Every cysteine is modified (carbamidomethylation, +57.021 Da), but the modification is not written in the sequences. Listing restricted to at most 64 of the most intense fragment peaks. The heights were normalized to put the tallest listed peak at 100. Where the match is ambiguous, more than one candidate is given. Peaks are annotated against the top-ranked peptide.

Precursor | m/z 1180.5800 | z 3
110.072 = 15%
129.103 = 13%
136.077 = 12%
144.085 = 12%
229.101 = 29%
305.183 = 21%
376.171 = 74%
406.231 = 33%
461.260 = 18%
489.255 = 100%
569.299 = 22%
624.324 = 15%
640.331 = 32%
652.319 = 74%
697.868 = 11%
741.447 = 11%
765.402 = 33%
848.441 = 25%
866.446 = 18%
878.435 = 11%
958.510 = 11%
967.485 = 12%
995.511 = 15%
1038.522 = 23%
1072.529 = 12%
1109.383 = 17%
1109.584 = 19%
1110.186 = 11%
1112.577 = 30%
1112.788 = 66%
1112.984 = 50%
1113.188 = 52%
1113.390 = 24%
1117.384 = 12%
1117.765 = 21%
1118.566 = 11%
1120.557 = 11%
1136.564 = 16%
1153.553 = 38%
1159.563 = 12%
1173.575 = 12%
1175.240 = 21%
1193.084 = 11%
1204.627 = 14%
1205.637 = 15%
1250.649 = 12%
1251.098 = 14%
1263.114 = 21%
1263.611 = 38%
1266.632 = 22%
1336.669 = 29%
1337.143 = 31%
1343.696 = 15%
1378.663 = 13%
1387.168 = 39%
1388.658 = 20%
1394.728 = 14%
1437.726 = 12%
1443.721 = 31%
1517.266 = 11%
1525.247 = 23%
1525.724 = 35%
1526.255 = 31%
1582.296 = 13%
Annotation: imm H = 110.072, y(1)-H2O = 129.103, imm Y = 136.077, y(3) = 305.183, y(4) = 406.231, y(5) = 569.299, y(6) = 640.331, y(13)++ = 697.868, y(9) = 967.485, y(10) = 1038.522, y(20)-NH3++ = 1136.564, y(11) = 1153.553, y(21)++ = 1173.575, y(12) = 1266.632, y(13) = 1394.728
Peptide call: [Acetyl]-M[Oxidation]GFLYLTFYGHTWQVQDKIDANNVAYTTGK [45%]; alternatively [Acetyl]-MGFLYLTFYGHTW[Oxidation]QVQDKIDANNVAYTTGK [30%]; alternatively [Acetyl]-MGFLYLTFYGH[Oxidation]TWQVQDKIDANNVAYTTGK [10%]
Protein: Gamma-butyrobetaine dioxygenase (BBOX1, O75936); Position in protein: 169-198; Measured neutral mass: 3538.718 Da

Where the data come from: Sample from Homo sapiens. Peptides were generated by digestion with trypsin. Which fragmentation method? HCD.